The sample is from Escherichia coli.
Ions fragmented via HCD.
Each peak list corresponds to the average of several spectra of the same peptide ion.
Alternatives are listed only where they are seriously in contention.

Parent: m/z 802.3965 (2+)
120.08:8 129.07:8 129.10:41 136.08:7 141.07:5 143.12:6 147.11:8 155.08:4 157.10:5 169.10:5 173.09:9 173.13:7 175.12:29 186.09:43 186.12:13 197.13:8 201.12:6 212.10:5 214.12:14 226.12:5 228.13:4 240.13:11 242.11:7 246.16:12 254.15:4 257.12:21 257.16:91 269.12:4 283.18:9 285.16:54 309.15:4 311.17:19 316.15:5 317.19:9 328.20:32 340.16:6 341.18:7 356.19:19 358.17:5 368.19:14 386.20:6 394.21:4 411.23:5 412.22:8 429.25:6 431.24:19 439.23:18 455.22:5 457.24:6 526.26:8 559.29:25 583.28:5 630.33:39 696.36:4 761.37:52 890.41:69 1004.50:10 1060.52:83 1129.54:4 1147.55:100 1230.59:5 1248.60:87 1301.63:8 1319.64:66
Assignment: AGGVATSGLEMAQNAAR (confident)
Molecular formula: C64H110N22O24S
Monoisotopic mass: 1602.7784 Da
Explained intensity: 82%
Bond coverage: 14 of 16
From protein: NADP-specific glutamate dehydrogenase (gdhA, P00370)
Stretches of unproven order: A1-G2, G8-L9
What each peak is: b2+ 129.07, internal GV-CO 129.10, internal AT-H2O 155.08, internal GV 157.10, internal AT 173.09, y1+ 175.12, b3+ 186.09, internal GGV 214.12, internal GVA 228.13, y2+ 246.16, internal NAA 257.12, a4+ 257.16, b4+ 285.16, y3+ 317.19, a5+ 328.20, b5+ 356.19, a6+ 429.25, y4+ 431.24, b6-H2O+ 439.23, b6+ 457.24, b7-H2O+ 526.26, y5+ 559.29, b8-H2O+ 583.28, y6+ 630.33, b9-H2O+ 696.36, y7+ 761.37, y8+ 890.41, y10+ 1060.52, y11-H2O+ 1129.54, y11+ 1147.55, y12-H2O+ 1230.59, y12+ 1248.60, y13-H2O+ 1301.63, y13+ 1319.64